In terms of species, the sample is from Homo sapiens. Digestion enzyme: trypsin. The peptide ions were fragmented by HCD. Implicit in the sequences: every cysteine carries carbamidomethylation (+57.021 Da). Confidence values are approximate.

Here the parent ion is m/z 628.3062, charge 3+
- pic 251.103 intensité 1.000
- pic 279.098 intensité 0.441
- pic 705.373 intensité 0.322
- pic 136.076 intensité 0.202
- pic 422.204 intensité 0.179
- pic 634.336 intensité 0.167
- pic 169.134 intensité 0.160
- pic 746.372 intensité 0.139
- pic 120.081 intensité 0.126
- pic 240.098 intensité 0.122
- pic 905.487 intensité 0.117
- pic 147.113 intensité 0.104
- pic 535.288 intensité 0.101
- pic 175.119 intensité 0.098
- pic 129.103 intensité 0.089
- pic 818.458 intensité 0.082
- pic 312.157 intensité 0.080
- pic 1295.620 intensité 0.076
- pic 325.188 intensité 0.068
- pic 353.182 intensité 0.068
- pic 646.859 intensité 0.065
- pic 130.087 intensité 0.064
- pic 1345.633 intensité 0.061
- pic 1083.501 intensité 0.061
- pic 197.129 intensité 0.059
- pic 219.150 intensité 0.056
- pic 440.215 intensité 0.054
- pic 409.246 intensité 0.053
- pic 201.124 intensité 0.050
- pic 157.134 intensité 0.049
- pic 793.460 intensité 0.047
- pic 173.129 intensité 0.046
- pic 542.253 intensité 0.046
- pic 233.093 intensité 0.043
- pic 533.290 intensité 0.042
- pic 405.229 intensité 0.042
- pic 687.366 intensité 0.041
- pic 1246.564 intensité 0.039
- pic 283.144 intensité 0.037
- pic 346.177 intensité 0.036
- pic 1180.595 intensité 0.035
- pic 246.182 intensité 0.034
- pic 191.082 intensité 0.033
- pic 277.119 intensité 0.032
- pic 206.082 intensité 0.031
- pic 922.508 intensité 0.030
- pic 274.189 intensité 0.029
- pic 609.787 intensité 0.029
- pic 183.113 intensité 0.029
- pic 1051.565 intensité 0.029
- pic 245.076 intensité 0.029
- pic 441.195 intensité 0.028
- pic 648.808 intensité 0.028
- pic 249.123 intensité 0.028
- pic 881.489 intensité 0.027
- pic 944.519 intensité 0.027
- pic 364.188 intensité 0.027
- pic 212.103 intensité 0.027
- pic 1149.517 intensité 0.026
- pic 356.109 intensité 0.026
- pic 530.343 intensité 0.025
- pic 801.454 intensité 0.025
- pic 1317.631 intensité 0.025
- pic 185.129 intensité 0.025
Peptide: DYIPVDQ[Deamidated]EELRDYVK
Confidence: 0.99
Other possibilities: none found
PTMs: deamidation on Q7; Formula: C84H127N19O30; Precursor error: -1.5 ppm; Matched intensity: 49%; Bonds covered: 9 of 14; From protein: Cytoplasmic dynein 1 heavy chain 1 (DYNC1H1, Q14204); Observed mass: 1881.897 Da
Peak annotations: 147.11 y1; 246.18 y2; 409.25 y3; 793.46 y6; 922.51 y7; 1180.60 y9; 1295.62 y10; 746.37 y12++; 279.10 b2; 129.10 y1-H2O; 130.09 y1-NH3; 251.10 a2; 364.19 a3; 169.13 int(PV-CO); 197.13 int(PV); 245.08 int(DQ[Deamidated]); 312.16 int(PVD); 136.08 imm Y